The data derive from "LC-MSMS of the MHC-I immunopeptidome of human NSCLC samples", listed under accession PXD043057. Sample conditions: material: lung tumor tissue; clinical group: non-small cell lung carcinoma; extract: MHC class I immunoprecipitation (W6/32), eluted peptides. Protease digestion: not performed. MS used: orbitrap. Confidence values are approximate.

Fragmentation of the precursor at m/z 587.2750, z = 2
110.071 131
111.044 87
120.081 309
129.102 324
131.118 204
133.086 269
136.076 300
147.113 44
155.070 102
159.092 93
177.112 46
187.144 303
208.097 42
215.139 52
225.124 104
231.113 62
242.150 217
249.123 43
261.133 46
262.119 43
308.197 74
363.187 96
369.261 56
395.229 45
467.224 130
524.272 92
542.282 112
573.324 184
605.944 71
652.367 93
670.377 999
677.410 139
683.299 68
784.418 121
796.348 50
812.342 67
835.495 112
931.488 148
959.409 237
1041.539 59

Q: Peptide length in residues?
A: It contains 9 residues.

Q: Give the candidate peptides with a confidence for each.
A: TLFETDERY
Conf.: 99%

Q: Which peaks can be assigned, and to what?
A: 120.081 Imm-F | 187.144 a2+ | 136.076 Imm-Y | 959.409 y7+ | 467.224 y3+ | 683.299 y5+ | 812.342 y6+ | 215.139 b2+
Probably co-isolated: IQFNPPLSEK, 2+, precursor 586.82. Ions: 147.113 y1+ | 242.150 b2+ | 363.187 y3+ | 573.324 y5+ | 670.377 y6+ | 784.418 y7+ | 931.488 y8+